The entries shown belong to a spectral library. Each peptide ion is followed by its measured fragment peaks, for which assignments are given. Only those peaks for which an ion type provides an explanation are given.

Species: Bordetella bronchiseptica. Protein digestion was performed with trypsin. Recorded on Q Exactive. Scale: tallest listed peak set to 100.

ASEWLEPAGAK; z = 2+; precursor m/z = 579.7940
101.072   7 internal-AG-28
102.056   45 E immonium
129.066   4 internal-AG
129.103   27 y1-18
130.087   7 y1-17
131.082   15 a2
141.066   27 b2-18
141.103   5 internal-PA-28
147.113   13 y1
159.077   19 b2
159.092   79 W immonium
169.097   9 internal-PA
189.087   8 internal-SE-28
199.071   12 internal-SE-18
215.139   5 internal-LE-28
217.082   7 internal-SE
218.150   7 y2
226.119   9 internal-PAG
243.134   7 internal-LE
270.106   22 b3-18
272.177   6 internal-WL-28
275.171   18 y3
288.119   5 b3
297.156   20 internal-PAGA
298.119   7 internal-EW-18
300.171   5 internal-WL
316.131   8 internal-EW
346.208   9 y4
403.161   5 internal-SEW
429.214   4 internal-EWL
443.262   100 y5
474.198   4 b4
554.294   25 y6-18
572.305   26 y6
685.388   41 y7
871.468   23 y8
Reliability: almost certain

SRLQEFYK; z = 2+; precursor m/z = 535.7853
101.071   13 Q immonium
102.056   17 E immonium
112.087   6 R-17 immonium
120.081   90 F immonium
129.103   79 y1-18
130.087   51 y1-17
136.076   100 Y immonium
147.113   55 y1
227.115   13 b2-17
242.150   6 internal-LQ
244.140   7 b2
310.176   18 y2
357.221   4 b3
485.284   10 b4
586.333   12 a5
614.327   59 b5
733.399   18 a6
761.395   39 b6
896.464   20 a7
924.457   10 b7
Reliability: almost certain

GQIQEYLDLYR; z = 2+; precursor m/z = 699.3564
101.072   7 Q immonium
102.056   2 E immonium
112.087   2 R-17 immonium
136.076   14 Y immonium
158.093   8 a2
169.061   33 b2-17
175.119   20 y1
186.088   100 b2
201.124   1 internal-LD-28
214.156   2 internal-QI-28
229.117   2 internal-LD
230.114   2 internal-QE-28
240.098   3 internal-QE-18
242.150   12 internal-QI
249.160   3 internal-YL-28
258.109   5 internal-QE
277.156   2 internal-YL
282.146   2 b3-17
299.172   10 b3
321.156   6 y2-17
338.183   8 y2
353.182   2 internal-IQE-18
371.192   4 internal-IQE
392.184   4 internal-YLD
410.206   2 b4-17
421.171   2 internal-QEY
434.241   1 y3-17
451.267   26 y3
541.274   2 y8-18^2
549.268   2 y4-17
566.295   14 y4
679.379   14 y5
842.442   26 y6
953.471   4 y7-18
971.485   30 y7
1081.539   4 y8-18
1082.521   13 y8-17
1099.544   28 y8
1212.631   14 y9
Reliability: almost certain

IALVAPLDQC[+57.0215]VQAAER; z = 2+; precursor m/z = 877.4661
101.071   3 Q immonium
141.102   3 internal-AP-28
157.133   15 a2
169.097   6 internal-AP
171.113   5 internal-VA
175.119   15 y1
183.149   12 internal-PL-28
185.128   63 b2
185.164   10 internal-LV-28
211.144   8 internal-PL
213.159   11 internal-LV
284.197   34 internal-ALV
298.212   43 b3
304.160   4 y2
326.171   8 internal-PLD
355.233   31 internal-ALVA
369.287   8 a4
375.197   6 y3
397.282   8 b4
446.235   6 y4
454.229   5 internal-PLDQ
468.322   3 b5
574.294   7 y5
635.302   3 y11-17^2
643.811   21 y11^2
673.360   6 y6
679.331   6 y12^2
833.390   9 y7
944.426   3 y8-17
961.448   19 y8
1076.478   17 y9
1189.562   6 y10
1269.588   3 y11-17
1286.615   100 y11
1357.651   35 y12
1456.716   8 y13
Reliability: almost certain

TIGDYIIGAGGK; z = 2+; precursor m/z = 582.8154
129.102   7 y1-18
130.086   2 y1-17
136.076   14 Y immonium
143.118   5 internal-IG-28
147.112   3 y1
171.112   1 internal-IG
186.123   1 y2-18
187.144   100 a2
197.128   1 b2-18
204.134   3 y2
215.139   10 b2
249.159   2 internal-YI-28
261.155   10 y3
277.155   1 internal-YI
286.139   2 internal-IGD
332.193   6 y4
336.118   10 internal-GDY
387.184   1 b4
389.214   18 y5
449.202   4 internal-IGDY
502.298   11 y6
615.380   4 y7
778.444   3 y8
893.470   2 y9
950.492   15 y10
Reliability: almost certain